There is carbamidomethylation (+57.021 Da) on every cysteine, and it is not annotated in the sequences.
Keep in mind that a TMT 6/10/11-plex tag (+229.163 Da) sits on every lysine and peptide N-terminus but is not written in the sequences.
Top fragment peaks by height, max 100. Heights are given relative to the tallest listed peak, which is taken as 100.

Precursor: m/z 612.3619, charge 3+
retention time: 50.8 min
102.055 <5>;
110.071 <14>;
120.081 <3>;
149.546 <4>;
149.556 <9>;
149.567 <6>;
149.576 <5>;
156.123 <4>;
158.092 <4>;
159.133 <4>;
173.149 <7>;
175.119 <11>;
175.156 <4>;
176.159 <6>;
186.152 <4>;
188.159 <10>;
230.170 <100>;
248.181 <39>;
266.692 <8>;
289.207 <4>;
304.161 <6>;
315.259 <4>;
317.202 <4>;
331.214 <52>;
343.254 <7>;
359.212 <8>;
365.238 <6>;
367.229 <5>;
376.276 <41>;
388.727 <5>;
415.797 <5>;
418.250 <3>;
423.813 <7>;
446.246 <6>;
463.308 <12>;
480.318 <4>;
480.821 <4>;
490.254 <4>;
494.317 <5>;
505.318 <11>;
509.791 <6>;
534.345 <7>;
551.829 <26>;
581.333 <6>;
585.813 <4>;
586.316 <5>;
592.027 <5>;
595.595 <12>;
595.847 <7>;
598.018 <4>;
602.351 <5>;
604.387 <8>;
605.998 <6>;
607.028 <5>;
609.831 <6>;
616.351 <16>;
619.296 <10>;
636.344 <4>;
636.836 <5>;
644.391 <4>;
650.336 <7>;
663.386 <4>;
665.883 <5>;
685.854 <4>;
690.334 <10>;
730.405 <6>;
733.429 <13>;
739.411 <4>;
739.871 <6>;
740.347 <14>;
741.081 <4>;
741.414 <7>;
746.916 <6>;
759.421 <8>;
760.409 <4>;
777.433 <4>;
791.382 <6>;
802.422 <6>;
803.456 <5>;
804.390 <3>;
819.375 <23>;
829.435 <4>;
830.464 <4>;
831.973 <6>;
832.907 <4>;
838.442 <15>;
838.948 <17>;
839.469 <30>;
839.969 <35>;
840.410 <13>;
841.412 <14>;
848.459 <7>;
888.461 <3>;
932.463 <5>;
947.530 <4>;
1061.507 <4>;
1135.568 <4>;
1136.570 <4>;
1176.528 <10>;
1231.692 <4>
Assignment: LKGTEDEVEK (very high)
Mods: only the fixed ones; Monoisotopic mass: 1834.0656 Da; Matched intensity: 29%; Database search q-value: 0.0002; Neutral mass: 1834.064 Da; Residues the ladder does not order: G3-E5
Ions assigned:
y1 376.276
y2 505.318
y3 604.387
y4 733.429
y5 848.459
y8 1135.568
y9^2 746.916
b1 343.254
b5^2 494.317
b6^2 551.829
b7 1231.692
b7^2 616.351
b8^2 665.883
b9^2 730.405
a1 315.259
imm(E) 102.055
tag ion 230.170
y8 M+1 1136.570
Probably co-isolated: EMEAELEDERK (3+, m/z 612.98): b2 490.254, b3 619.296, b4 690.334, b5 819.375, b6 932.463, b7 1061.507, b8 1176.528

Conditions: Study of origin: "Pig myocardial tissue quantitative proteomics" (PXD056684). The sample was sourced from Sus scrofa domesticus. Myocardial proteins were digested with trypsin on 30K filters and labelled with TMT10plex. Peptides were separated on a 50 cm C18 nano-column with a 300 min gradient and analysed on an Orbitrap Fusion by DDA with HCD fragmentation. Sample details: strain: Large White; material: myocardial tissue. The sample was digested using trypsin. Acquired on Orbitrap Fusion with HCD.